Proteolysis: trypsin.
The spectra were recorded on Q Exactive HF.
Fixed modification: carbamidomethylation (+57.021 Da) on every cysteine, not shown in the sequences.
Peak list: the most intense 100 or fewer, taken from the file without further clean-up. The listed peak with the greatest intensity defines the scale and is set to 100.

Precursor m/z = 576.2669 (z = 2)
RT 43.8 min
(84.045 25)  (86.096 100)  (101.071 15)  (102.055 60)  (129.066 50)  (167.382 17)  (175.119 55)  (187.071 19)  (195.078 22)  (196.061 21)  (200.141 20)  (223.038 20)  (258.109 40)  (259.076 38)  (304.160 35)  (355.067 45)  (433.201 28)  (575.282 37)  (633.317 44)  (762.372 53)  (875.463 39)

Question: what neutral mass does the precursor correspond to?
Result 1150.519 Da; calc: (m/z − 1.00728) × 2.

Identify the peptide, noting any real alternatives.
EM(ox)IESLEER
Assignment confidence: 99%

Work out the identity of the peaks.
- 84.045: immonium E-H2O
- 86.096: immonium L/I
- 102.055: a1
- 175.119: y1
- 259.076: b2-H2O
- 304.160: y2
- 433.201: y3
- 633.317: y5
- 762.372: y6
- 875.463: y7

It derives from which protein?
DNA-directed RNA polymerase subunit beta' (rpoC, Q04IK7, Streptococcus pneumoniae), residues 834 to 842.

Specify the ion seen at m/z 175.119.
m/z 175.119 is labelled y1, which refers to the last residue (R), charge 1+.

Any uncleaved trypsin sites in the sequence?
No, none.

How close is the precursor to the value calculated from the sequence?
From the calculated m/z, 576.2661, an error of +1.4 ppm follows.